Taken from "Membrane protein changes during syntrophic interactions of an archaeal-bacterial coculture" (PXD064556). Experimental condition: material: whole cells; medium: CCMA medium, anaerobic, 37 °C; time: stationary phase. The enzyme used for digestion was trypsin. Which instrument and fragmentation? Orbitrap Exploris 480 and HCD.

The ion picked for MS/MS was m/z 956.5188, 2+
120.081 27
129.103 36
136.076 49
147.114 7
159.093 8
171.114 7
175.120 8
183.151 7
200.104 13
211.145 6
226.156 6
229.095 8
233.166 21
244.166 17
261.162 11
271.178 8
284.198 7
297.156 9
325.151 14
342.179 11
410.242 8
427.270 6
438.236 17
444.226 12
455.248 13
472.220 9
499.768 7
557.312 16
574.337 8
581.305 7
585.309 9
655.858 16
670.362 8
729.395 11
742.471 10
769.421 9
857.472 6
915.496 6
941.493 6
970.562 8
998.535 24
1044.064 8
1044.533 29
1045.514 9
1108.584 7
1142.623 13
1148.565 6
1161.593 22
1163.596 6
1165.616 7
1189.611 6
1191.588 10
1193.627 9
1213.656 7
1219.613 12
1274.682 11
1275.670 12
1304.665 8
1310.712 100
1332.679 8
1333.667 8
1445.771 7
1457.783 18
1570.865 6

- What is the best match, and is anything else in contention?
  - GNGLLFPAGDIDALAAALGR (confident)

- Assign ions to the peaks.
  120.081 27 Imm-F
129.103 36 ?
136.076 49 ?
147.114 7 ?
159.093 8 ?
171.114 7 ?
175.120 8 y1
183.151 7 ?
200.104 13 ?
211.145 6 ?
226.156 6 ?
229.095 8 b3
233.166 21 ?
244.166 17 ?
261.162 11 ?
271.178 8 ?
284.198 7 GLL internal
297.156 9 ?
325.151 14 b4-NH3
342.179 11 b4
410.242 8 ?
427.270 6 ?
438.236 17 b5-NH3
444.226 12 ?
455.248 13 ?
472.220 9 ?
499.768 7 ?
557.312 16 ?
574.337 8 ?
581.305 7 ?
585.309 9 b6-NH3
655.858 16 y14++
670.362 8 ?
729.395 11 y15++
742.471 10 ?
769.421 9 ?
857.472 6 ?
915.496 6 ?
941.493 6 ?
970.562 8 y10
998.535 24 ?
1044.064 8 ?
1044.533 29 ?
1045.514 9 ?
1108.584 7 ?
1142.623 13 y12
1148.565 6 ?
1161.593 22 ?
1163.596 6 ?
1165.616 7 ?
1189.611 6 ?
1191.588 10 ?
1193.627 9 ?
1213.656 7 y13
1219.613 12 ?
1274.682 11 ?
1275.670 12 ?
1304.665 8 ?
1310.712 100 y14
1332.679 8 ?
1333.667 8 ?
1445.771 7 ?
1457.783 18 y15
1570.865 6 y16
Probably co-isolated: KAQDGGIVSAAYIYGLESGLLDGVIIADKEDGFAAAPK, charge 4, m/z 956.51; its peaks: 147.11 = y1, 244.17 = y2, 769.42 = b8, 998.54 = b11, 1148.57 = y11, 1161.59 = b12, 1274.68 = b13, 1332.68 = y13, 1445.77 = y14